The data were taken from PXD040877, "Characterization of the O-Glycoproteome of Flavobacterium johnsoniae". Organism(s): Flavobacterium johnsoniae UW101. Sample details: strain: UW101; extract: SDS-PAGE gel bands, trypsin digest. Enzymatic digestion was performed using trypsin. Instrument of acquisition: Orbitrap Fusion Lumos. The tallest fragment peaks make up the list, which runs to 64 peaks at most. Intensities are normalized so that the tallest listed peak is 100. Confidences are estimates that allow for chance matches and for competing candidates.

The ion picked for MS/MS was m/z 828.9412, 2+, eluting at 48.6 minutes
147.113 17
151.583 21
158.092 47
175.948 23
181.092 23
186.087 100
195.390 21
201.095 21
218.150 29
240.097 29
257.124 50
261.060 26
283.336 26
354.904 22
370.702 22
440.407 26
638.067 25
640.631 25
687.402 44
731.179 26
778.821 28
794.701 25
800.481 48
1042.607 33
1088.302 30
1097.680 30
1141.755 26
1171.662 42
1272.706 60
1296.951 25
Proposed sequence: NAAQTEELLNELIAK
Est. probability: 0.99
Formula: C71H121N19O26
Theoretical neutral mass: 1655.8730 Da
Precursor error: -3.1 ppm
Share of listed intensity explained: 52%
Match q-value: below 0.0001
Protein: Triosephosphate isomerase (tpiA, A5FE44)
Position in protein: 15-29
Precursor neutral mass: 1655.868 Da
Fragment annotation:
- y1, 147.113
- a2, 158.092
- b2, 186.087
- y2, 218.150
- b3-NH3, 240.097
- b3, 257.124
- y6, 687.402
- y7, 800.481
- y9, 1042.607
- y10, 1171.662
- y11, 1272.706